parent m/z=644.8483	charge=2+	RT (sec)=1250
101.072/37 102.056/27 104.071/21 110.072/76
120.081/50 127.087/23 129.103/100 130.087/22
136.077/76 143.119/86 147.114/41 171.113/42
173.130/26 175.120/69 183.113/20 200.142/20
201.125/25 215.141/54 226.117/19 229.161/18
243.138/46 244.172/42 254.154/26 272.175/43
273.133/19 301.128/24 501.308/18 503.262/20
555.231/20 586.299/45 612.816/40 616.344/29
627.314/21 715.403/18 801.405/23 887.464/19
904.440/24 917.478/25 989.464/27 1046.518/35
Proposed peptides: {"LSALNESLAQDK": "90%"}
Formula: C54H93N15O21 | Monoisotopic mass: 1287.6670 Da | Bonds covered: 3 of 11 | Order not shown by the fragments: L1-S2, A3-L4, N5-D11
Identified fragments: 147.114 is y_1, 904.440 is y_8, 201.125 is b_2, 129.103 is y_1-H2O, 130.087 is y_1-NH3, 183.113 is b_2-H2O, 254.154 is b_3-H2O, 173.130 is a_2, 101.072 is immonium Q, 102.056 is immonium E

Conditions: Material from Homo sapiens was analysed. Experimental condition: material: kidney biopsy, formalin-fixed paraffin-embedded; clinical group: focal segmental glomerulosclerosis (children). The protease used was trypsin. Note that the data were acquired on Q Exactive HF with HCD fragmentation.